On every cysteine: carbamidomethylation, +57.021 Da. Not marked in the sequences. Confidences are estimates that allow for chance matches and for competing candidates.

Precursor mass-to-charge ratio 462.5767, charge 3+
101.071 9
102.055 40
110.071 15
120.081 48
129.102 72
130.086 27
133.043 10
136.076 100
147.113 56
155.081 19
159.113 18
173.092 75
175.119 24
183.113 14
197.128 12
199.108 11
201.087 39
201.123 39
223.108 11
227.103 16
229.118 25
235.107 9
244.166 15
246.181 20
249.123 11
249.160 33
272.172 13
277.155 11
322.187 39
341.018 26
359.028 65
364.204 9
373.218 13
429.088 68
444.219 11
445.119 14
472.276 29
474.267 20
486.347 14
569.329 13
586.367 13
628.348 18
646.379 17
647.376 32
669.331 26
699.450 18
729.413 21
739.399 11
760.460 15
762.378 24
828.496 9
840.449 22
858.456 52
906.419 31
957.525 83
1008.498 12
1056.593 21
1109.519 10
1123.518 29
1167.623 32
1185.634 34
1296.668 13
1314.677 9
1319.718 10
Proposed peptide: AEEVVEEKPEVK 99%
Mods: none
Precursor mass error: -0.2 ppm
Intensity explained: 40%
Backbone bonds with an ion: 9 of 11
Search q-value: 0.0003
Explained peaks: 102.06 (immonium E), 129.10 (y1-H2O), 130.09 (y1-NH3), 147.11 (y1), 173.09 (a2), 201.09 (b2), 246.18 (y2), 472.28 (y4), 729.41 (y6), 840.45 (y7-H2O), 858.46 (y7), 957.53 (y8), 1056.59 (y9), 1123.52 (b10-NH3), 1167.62 (y10-H2O), 1185.63 (y10), 1296.67 (y11-H2O), 1314.68 (y11)

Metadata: Species of origin: Nicotiana benthamiana. Conditions of this sample: material: leaf nuclear fractions and isolated Cajal bodies; extract: fluorescence-activated sorted nuclei and particles, crosslink reversed; method: label-free, Orbitrap Exploris 480, top20 HCD; pooled peak list. The protein sample was treated with trypsin for digestion. Charge deconvolution was applied to those fragments whose charge was readable.